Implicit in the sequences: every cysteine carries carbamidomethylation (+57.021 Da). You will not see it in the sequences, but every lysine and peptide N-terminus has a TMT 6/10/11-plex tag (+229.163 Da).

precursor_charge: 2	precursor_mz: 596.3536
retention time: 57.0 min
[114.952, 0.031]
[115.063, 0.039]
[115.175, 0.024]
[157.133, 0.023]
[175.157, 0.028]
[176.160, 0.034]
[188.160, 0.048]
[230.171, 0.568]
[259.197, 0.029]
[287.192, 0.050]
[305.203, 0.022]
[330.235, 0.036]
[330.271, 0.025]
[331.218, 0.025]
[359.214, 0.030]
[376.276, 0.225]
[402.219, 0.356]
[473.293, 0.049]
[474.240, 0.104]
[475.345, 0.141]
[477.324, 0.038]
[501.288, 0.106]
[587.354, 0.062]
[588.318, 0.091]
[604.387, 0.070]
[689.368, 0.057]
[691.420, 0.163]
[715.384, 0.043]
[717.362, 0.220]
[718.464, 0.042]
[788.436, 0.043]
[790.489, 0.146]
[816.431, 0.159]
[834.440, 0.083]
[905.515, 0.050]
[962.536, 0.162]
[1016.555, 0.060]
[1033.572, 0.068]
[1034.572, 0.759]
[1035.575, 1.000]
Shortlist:
  GDVSEVK (prob. 99%)
Modified residues: only the fixed ones; Chemical formula: C46[13C]8H92N10[15N]2O17; Bonds covered: 6 of 6; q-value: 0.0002; Protein's organism: Synechococcus elongatus; Neutral mass: 1190.693 Da
Labelled peaks: 230.17 -> cleaved tag; 259.20 -> a1; 287.19 -> b1; 376.28 -> y1; 402.22 -> b2; 473.29 -> a3; 475.35 -> y2; 501.29 -> b3; 587.35 -> precursor-18^2+; 588.32 -> b4; 604.39 -> y3; 689.37 -> a5; 691.42 -> y4; 717.36 -> b5; 788.44 -> a6; 790.49 -> y5; 816.43 -> b6; 905.52 -> y6

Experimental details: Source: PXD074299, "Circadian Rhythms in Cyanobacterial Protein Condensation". The sample comes from Synechococcus elongatus PCC 7942 = FACHB-805. Recorded for this sample: strain: PCC 7942; time: dawn; extract: soluble supernatant fraction. The proteins had been digested by trypsin. Spectra from Orbitrap Fusion Lumos, fragmentation method HCD.